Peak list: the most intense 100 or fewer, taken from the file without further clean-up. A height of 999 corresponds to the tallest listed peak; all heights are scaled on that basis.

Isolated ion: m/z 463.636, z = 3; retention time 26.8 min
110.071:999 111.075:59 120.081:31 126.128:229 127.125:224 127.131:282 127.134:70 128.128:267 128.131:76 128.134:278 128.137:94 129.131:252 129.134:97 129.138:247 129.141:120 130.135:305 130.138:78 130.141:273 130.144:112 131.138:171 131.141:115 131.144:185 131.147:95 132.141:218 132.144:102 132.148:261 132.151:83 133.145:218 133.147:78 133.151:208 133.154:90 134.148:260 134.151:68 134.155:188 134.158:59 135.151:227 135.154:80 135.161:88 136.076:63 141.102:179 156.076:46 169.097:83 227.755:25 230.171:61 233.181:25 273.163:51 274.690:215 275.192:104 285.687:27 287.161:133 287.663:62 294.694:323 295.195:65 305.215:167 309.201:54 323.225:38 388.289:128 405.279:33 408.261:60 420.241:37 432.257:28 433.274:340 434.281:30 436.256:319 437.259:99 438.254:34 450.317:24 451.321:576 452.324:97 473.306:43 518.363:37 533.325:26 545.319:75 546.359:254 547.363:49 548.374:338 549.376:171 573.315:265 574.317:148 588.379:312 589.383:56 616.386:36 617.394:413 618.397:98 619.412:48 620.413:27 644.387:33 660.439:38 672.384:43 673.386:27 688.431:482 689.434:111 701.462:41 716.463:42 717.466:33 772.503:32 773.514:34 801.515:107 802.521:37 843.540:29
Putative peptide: [+304.2071]-QIAAIHK[+304.2071]
Estimated probability: 0.99
Lower-ranked matches: -
Modifications: a TMTpro tag on the N-terminus and a TMTpro tag on K7; Chemical formula: C51[13C]14H111N13[15N]4O15; Intensity explained: 76%; Organism: Homo sapiens; Order not fixed by the main ion series: none
Annotated peaks:
* 110.071 = Imm-H
* 451.321 = y1
* 688.431 = b4
* 617.394 = b3
* 433.274 = b1
* 294.694 = y2^2
* 588.379 = y2
* 130.135 = tag reporter
* 127.131 = tag reporter
* 128.134 = tag reporter
* 130.141 = tag reporter
* 128.128 = tag reporter
* 132.148 = tag reporter
* 134.148 = tag reporter
* 546.359 = b2
* 129.131 = tag reporter
* 129.138 = tag reporter
* 126.128 = tag reporter
* 135.151 = tag reporter
* 127.125 = tag reporter
* 132.141 = tag reporter
* 133.145 = tag reporter
* 133.151 = tag reporter
* 134.155 = tag reporter
* 131.144 = tag reporter
* 131.138 = tag reporter
* 305.215 = intact tag
* 129.141 = tag reporter
* 131.141 = tag reporter
* 130.144 = tag reporter
* 689.434 = b4 13C
* 801.515 = b5
* 132.144 = tag reporter
* 618.397 = b3 13C
* 452.324 = y1 13C
* 129.134 = tag reporter
* 131.147 = tag reporter
* 128.137 = tag reporter
* 133.154 = tag reporter
* 135.161 = tag reporter
* 132.151 = tag reporter
* 135.154 = tag reporter
* 130.138 = tag reporter
* 133.147 = tag reporter
* 128.131 = tag reporter
* 127.134 = tag reporter
* 134.151 = tag reporter
* 295.195 = y2^2 13C
* 111.075 = Imm-H 13C
* 134.158 = tag reporter
* 589.383 = y2 13C
* 547.363 = b2 13C
* 701.462 = y3
* 660.439 = a4
* 518.363 = a2
* 802.521 = b5 13C
* 405.279 = a1
* 772.503 = y4
* 434.281 = b1 13C
* 843.540 = y5

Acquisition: Material from Homo sapiens was analysed. Sample conditions: material: cells. Digestion protease: trypsin. Fragmentation | HCD.